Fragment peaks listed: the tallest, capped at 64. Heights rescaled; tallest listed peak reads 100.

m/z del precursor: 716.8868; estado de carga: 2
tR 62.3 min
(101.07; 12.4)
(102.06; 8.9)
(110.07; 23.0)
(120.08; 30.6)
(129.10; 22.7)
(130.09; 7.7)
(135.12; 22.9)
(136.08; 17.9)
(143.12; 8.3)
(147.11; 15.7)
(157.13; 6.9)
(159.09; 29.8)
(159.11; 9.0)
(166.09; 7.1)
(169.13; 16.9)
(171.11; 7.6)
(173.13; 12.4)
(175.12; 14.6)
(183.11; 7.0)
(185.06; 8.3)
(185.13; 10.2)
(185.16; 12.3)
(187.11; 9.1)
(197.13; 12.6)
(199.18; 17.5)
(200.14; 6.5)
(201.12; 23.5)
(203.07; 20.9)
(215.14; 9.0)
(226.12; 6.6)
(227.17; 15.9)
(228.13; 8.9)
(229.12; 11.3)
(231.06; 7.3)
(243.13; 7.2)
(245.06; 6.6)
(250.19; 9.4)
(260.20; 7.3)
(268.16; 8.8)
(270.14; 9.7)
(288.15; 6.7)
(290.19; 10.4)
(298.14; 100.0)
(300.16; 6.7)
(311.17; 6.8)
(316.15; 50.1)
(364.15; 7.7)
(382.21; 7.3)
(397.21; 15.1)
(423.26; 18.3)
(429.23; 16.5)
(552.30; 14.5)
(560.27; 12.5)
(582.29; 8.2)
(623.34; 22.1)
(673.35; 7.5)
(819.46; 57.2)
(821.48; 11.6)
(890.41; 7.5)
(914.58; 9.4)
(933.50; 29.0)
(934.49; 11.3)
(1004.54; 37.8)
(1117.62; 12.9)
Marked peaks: imm(E) (102.06), y1-H2O (129.10), y1-NH3 (130.09), imm(Y) (136.08), internal-VA-CO (143.12), y1 (147.11), internal-LA-CO (157.13), internal-PV-CO (169.13), internal-VA (171.11), internal-SL-CO (173.13), internal-SL-H2O (183.11), b2-H2O (185.06), internal-LA (185.13), internal-PV (197.13), internal-LL-CO (199.18), internal-SL (201.12), b2 (203.07), internal-LL (227.17), y2 (260.20), internal-PVA (268.16), a3 (288.15), b3-H2O (298.14), internal-VAE (300.16), internal-NPV (311.17), b3 (316.15), internal-AEY (364.15), internal-ANPV (382.21), internal-PVAE (397.21), y3 (423.26), b4 (429.23), y4 (552.30), internal-PVAEY (560.27), y5 (623.34), internal-PVAEYL (673.35), y7 (819.46), y8 (933.50), y9 (1004.54), y10 (1117.62)
Possible identities:
1) DSLLANPVAEYLK: 0.99
PTMs: none
Mass error: -1.3 ppm
Intensity explained: 69%
Organism: Mus musculus

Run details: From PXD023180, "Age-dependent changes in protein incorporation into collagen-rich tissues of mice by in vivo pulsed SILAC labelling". The sample under study is from Mus musculus. The sample: treatment: pulsed SILAC heavy lysine diet. Proteolysis: trypsin. The experiment used HCD for fragmentation.